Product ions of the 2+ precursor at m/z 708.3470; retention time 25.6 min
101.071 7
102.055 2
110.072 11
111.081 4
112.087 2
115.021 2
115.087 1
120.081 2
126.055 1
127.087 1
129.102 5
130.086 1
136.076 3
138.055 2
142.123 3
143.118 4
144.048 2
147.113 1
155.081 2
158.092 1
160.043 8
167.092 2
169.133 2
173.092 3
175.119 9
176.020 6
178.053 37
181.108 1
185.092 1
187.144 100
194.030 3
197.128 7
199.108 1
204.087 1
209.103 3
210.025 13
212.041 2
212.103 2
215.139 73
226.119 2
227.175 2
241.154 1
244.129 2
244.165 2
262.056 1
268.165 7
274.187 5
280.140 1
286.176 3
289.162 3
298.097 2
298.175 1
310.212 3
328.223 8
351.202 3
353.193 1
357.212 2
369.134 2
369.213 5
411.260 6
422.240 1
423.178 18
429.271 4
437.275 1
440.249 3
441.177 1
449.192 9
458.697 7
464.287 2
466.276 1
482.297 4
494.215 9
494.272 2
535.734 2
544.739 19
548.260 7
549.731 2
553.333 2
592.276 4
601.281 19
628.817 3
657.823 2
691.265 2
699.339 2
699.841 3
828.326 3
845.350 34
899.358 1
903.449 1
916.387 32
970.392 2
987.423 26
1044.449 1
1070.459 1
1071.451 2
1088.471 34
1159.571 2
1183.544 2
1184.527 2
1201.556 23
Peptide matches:
- TILTAAHC(+57.02)VC(+57.02)NR - 99%
Modified residues: carbamidomethylation on C8 and carbamidomethylation on C10
Elemental formula: C57H98N20O18S2
Monoisotopic mass: 1414.6809 Da
Precursor error: -1.1 ppm
Intensity explained: 76%
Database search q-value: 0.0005
Observed mass: 1414.679 Da
Order taken from the database: H7-C8
Explained peaks:
  187.144 a2
  215.139 b2
  1088.471 y9
  845.350 y6
  916.387 y7
  987.423 y8
  1201.556 y10
  601.281 y10^2
  544.739 y9^2
  423.178 y6^2
  110.072 Imm-H
  175.119 y1
  449.192 y3
  494.215 y8^2
  328.223 b3
  197.128 b2-H2O
  458.697 y7^2
  548.260 y4
  268.165 int LTA-H2O
  411.260 b4-H2O
  482.297 b5-H2O
  429.271 b4
  592.276 y10-H2O^2
  209.103 int AH
  289.162 y2
  310.212 b3-H2O
  286.176 int LTA
  828.326 y6-NH3
  699.841 precursor-H2O^2 M+1
  173.092 int TA
  244.129 int TAA
  657.823 y11^2
  155.081 int TA-H2O
  699.339 precursor-H2O^2
  1071.451 y9-NH3
  553.333 b6-H2O
  226.119 int TAA-H2O
  691.265 y5-NH3
  357.212 int LTAA
  535.734 y9-H2O^2
  1184.527 y10-NH3
  112.087 Imm-R-NH3
  227.175 int IL
  369.134 int AHC(+57.02)
  298.097 int HC(+57.02)
  970.392 y8-NH3
  1183.544 y10-H2O
  280.140 int AAH
  181.108 int AH-CO
  158.092 y1-NH3
  899.358 y7-NH3
  1070.459 y9-H2O

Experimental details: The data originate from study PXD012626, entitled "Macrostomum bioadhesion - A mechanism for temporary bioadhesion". This sample is of Macrostomum lignano origin. Sample conditions: strain: DV1; material: adhesive footprints. Digest: trypsin. Mass spectrometer: Q Exactive. Fragmentation method: HCD.